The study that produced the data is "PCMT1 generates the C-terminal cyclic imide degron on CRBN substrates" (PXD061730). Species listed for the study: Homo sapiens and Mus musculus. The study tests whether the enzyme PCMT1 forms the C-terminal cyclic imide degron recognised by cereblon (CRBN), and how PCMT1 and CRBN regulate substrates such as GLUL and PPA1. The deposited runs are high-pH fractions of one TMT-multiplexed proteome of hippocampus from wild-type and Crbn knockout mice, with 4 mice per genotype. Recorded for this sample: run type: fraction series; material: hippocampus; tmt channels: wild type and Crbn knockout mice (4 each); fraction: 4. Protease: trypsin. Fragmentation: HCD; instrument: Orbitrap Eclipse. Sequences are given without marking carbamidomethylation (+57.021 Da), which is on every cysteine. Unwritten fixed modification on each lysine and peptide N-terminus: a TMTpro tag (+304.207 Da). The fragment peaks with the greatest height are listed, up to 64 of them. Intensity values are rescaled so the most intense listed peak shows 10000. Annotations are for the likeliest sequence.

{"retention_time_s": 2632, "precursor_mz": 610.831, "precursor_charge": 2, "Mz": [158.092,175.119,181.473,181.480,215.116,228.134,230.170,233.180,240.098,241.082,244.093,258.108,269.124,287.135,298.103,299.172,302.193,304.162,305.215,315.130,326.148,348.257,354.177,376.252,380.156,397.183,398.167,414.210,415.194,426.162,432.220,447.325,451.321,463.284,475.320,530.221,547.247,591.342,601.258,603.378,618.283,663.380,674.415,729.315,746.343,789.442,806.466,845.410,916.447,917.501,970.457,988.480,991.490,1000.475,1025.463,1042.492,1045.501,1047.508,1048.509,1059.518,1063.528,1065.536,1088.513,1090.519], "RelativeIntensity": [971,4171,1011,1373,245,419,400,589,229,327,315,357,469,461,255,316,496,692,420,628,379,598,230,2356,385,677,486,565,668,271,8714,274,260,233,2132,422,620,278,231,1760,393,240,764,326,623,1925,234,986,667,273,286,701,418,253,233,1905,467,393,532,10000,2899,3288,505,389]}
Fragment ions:
  175.119 y1
  304.162 y2
  432.220 y3
  547.247 y4
  618.283 y5
  746.343 y6
  845.410 y7
  376.252 b1
  475.320 b2
  603.378 b3
  674.415 b4
  789.442 b5
  917.501 b6
  158.092 y1-NH3
  287.135 y2-NH3
  414.210 y3-H2O
  415.194 y3-NH3
  530.221 y4-NH3
  601.258 y5-NH3
  729.315 y6-NH3
  348.257 a1
  447.325 a2
  228.134 VQ internal
  240.098 QE-H2O internal
  244.093 DQ internal
  258.108 QE internal
  299.172 VQA internal
  315.130 QAD internal
  305.215 intact tag
Suggested sequence: AVQADQER - 99%
PTMs: only the fixed ones
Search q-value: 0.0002
Neutral mass: 1219.647 Da